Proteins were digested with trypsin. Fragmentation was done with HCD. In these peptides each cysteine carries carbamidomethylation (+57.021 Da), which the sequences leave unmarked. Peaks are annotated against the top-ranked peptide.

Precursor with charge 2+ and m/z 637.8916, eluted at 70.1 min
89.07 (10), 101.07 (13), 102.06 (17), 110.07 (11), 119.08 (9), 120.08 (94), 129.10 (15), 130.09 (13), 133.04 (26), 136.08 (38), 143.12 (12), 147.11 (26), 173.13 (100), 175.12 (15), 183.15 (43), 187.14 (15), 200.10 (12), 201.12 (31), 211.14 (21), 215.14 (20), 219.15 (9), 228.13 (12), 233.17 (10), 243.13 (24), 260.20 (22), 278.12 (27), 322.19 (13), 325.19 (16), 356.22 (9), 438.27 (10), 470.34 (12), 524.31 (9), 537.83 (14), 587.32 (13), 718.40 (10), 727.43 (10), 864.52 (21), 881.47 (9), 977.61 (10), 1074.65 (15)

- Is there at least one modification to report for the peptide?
  The answer is no.

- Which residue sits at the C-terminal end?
  It is lysine (K).

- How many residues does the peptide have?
  11 residues long.

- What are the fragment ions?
  147.11 = y1, 260.20 = y2, 524.31 = y4, 864.52 = y7, 977.61 = y8, 1074.65 = y9, 537.83 = y9++, 201.12 = b2, 129.10 = y1-H2O, 130.09 = y1-NH3, 173.13 = a2, 325.19 = int(PLN), 438.27 = int(IPLN), 136.08 = Y immonium

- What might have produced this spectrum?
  {"SIPLNLITYLK": "very strong, 99%"}

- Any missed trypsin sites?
  Count: 0.

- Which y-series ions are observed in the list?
  y1, y2, y4, y7, y8 and y9.

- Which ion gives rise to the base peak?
  Assignment for m/z 173.13: a2, i.e. the first 2 residues (SI), charge 1+, minus CO.